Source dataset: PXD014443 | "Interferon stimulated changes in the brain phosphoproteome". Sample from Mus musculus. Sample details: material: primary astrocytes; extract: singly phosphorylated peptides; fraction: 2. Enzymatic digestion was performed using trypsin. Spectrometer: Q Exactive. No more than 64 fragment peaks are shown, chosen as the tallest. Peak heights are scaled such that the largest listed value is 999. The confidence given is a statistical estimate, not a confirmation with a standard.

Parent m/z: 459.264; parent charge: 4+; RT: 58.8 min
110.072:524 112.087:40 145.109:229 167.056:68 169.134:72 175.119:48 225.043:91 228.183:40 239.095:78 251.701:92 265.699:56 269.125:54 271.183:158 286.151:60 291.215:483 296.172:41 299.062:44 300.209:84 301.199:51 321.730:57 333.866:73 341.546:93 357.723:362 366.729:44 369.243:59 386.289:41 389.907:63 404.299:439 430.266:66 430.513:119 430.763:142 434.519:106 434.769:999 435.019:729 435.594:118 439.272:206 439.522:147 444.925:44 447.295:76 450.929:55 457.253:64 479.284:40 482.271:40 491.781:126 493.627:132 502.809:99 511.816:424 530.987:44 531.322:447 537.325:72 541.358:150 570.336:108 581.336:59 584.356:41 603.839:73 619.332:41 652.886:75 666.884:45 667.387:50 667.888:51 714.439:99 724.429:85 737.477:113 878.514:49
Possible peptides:
* (+144.10)-LK(+144.10)S(+79.97)DERPVHIK(+144.10) (prob. 99%)
Mods: an iTRAQ 4-plex tag on the N-terminus, an iTRAQ 4-plex tag on K2, phosphorylation on S3 and an iTRAQ 4-plex tag on K11
Formula: C70[13C]9H137N21[15N]3O23P
Theoretical neutral mass: 1833.0239 Da
Intensity explained: 63%
Taxon: Mus musculus
Order not fixed by the main ion series: L1-K2, S3-D4, P7-V8
Fragment assignments: precursor-H3PO4++++ = 434.77; precursor-H3PO4++++ iso1 = 435.02; immonium H = 110.07; y1 = 291.22; y2 = 404.30; y7++ = 511.82; b4-H3PO4++ = 357.72; whole tag = 145.11; y3++ = 271.18; y3 = 541.36; y5 = 737.48; b4-H3PO4 = 714.44; y7-H2O++ = 502.81; y7+++ = 341.55; b3-H3PO4++ = 300.21; y6++ = 447.30; y9-H3PO4++ = 603.84; int. ER = 286.15; y5++ = 369.24; b2++ = 265.70; b9-H3PO4++ iso2 = 667.89; b9-H3PO4++ iso1 = 667.39; b9-H3PO4++ = 666.88; y2-H2O = 386.29; int. ERPV = 482.27; immonium R-NH3 = 112.09